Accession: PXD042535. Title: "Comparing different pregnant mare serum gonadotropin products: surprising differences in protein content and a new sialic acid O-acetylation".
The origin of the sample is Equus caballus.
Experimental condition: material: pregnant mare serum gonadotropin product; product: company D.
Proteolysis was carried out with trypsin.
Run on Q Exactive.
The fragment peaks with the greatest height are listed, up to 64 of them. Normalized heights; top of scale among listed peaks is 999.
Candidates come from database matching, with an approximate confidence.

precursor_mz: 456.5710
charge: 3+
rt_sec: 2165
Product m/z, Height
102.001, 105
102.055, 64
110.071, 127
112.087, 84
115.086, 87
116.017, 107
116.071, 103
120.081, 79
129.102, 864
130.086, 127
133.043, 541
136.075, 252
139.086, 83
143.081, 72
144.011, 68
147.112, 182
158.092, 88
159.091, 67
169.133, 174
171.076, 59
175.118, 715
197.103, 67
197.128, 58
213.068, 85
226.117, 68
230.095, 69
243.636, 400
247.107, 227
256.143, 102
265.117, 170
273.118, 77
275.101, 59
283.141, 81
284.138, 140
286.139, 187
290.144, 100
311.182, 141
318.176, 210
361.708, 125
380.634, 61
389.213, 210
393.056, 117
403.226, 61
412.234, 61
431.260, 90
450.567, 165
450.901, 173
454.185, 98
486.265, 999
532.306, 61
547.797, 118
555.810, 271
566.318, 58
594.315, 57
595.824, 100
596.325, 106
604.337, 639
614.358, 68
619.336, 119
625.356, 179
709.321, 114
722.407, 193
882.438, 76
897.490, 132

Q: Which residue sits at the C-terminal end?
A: That is arginine (R).

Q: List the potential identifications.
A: C(cam)PGRPWKPVDR
Assignment confidence: almost certain

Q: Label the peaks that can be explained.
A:
175.118 → y1
290.144 → y2
389.213 → y3
486.265 → y4
243.636 → y4++
614.358 → y5
897.490 → y7
555.810 → y9++
604.337 → y10++
403.226 → y10+++
882.438 → b7
158.092 → y1-NH3
273.118 → y2-NH3
595.824 → y10-NH3++
454.185 → b4-NH3
133.043 → a1
230.095 → a2
450.567 → p-H2O+++
169.133 → int. PV-CO
197.128 → int. PV
256.143 → int. PW-CO
284.138 → int. PW
311.182 → int. PGR
412.234 → int. PWK
594.315 → int. PGRPW
722.407 → int. PGRPWK
112.087 → R-NH3 immonium
159.091 → W immonium
450.901 → p-H2O+++ isotope
596.325 → y10-NH3++ isotope